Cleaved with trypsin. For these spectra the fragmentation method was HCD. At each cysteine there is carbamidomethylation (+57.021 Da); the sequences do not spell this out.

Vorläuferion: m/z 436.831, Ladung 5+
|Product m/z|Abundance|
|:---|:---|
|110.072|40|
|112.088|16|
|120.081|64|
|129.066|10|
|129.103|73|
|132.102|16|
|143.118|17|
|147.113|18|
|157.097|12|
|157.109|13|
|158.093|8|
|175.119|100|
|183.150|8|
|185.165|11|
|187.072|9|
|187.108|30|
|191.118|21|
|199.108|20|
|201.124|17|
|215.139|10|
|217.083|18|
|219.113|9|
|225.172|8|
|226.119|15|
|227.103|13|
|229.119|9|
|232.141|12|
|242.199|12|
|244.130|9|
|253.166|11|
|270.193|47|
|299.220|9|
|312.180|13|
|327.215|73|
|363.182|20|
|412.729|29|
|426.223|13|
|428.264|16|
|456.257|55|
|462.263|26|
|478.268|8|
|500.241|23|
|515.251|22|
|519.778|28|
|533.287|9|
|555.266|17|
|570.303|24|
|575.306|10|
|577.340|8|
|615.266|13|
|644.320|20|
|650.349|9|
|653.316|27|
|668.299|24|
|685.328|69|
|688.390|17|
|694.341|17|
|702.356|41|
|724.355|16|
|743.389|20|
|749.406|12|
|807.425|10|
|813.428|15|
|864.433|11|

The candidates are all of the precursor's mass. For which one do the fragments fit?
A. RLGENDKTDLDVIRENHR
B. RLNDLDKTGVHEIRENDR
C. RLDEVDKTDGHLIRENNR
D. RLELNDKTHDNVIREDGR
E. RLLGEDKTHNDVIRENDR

A
Matched b and y ions: 14 for A, 2 for B, 2 for C, 3 for D and 2 for E.

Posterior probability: 99%
Fragment assignments: imm. H (110.072), imm. R-NH3 (112.088), y1-H2O (157.109), y1-NH3 (158.093), y1 (175.119), internal GE (187.072), internal DL-CO (201.124), internal TD (217.083), internal DL (229.119), a2 (242.199), internal DK (244.130), b2-NH3 (253.166), b2 (270.193), a3 (299.220), y2 (312.180), b3 (327.215), y6^2+ (412.729), y3 (426.223), a4 (428.264), b4 (456.257), y7^2+ (462.263), b9^2+ (515.251), y8^2+ (519.778), y4 (555.266), b5 (570.303), b6-NH3 (668.299), b6 (685.328), y5-NH3 (694.341), y6-NH3 (807.425), b7 (813.428)